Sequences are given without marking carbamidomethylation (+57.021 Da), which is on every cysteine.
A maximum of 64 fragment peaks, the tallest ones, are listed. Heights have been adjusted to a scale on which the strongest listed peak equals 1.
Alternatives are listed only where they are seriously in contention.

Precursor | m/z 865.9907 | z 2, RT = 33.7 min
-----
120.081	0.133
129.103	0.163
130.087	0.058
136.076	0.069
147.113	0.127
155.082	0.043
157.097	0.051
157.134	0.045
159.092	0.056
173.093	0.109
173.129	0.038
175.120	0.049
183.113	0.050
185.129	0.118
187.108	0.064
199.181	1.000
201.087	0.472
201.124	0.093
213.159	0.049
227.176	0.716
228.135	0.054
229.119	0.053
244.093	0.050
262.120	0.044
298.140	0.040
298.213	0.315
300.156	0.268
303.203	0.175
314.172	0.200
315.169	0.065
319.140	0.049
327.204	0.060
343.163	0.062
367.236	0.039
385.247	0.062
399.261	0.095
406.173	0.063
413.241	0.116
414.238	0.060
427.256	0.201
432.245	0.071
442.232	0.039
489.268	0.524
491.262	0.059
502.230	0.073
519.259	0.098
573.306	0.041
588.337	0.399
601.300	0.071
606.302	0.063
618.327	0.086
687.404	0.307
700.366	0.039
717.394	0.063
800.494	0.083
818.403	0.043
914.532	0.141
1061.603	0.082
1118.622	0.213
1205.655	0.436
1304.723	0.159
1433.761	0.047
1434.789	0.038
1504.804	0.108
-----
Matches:
1) LIAEVSGFNIVVGEGVK, 99%
Elemental formula: C79H131N19O24 | Intensity explained: 86% | Bond coverage: 14 of 16 | Protein: Putative Type IV pili biogenesis protein PilQ (NITMOv2_1246, A0A0K2G9X9) | Taxon: Nitrospira moscoviensis
Fragment ions:
* 199.181 = a2
* 227.176 = b2
* 489.268 = y5
* 201.087 = internal AE
* 1205.655 = y12
* 588.337 = y6
* 298.213 = b3
* 687.404 = y7
* 300.156 = internal AEV
* 1118.622 = y11
* 427.256 = b4
* 314.172 = internal IAE
* 303.203 = y3
* 129.103 = y1-H2O
* 1304.723 = y13
* 914.532 = y9
* 120.081 = imm(F)
* 147.113 = y1
* 185.129 = internal IA
* 413.241 = internal IAEV
* 173.093 = internal AE-CO
* 1504.804 = y15
* 399.261 = a4
* 201.124 = internal EV-CO
* 800.494 = y8
* 1061.603 = y10
* 432.245 = y4
* 187.108 = internal VS
* 406.173 = internal SGFN
* 343.163 = internal VGEG
* 414.238 = y4-H2O
* 327.204 = internal NIV
* 130.087 = y1-NH3
* 228.135 = internal NI
* 229.119 = internal EV
* 157.097 = internal VG
* 244.093 = internal GEG
* 319.140 = internal GFN
* 213.159 = internal IV
* 1433.761 = y14
* 157.134 = internal IA-CO
* 262.120 = internal FN

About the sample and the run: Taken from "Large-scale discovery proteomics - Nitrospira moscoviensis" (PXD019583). Sample origin: Nitrospira moscoviensis. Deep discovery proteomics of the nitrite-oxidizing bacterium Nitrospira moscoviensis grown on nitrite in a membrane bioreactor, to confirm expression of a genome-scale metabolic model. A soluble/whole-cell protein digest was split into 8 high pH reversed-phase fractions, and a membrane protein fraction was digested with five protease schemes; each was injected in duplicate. Recorded for this sample: strain: M-1; genome: NZ_CP011801.1; material: cells; medium: NOB mineral salts medium with nitrite; setting: membrane bioreactor, steady state; extract: membrane protein fraction (DDM solubilised). The enzyme used for digestion was trypsin. These spectra were measured on Q Exactive.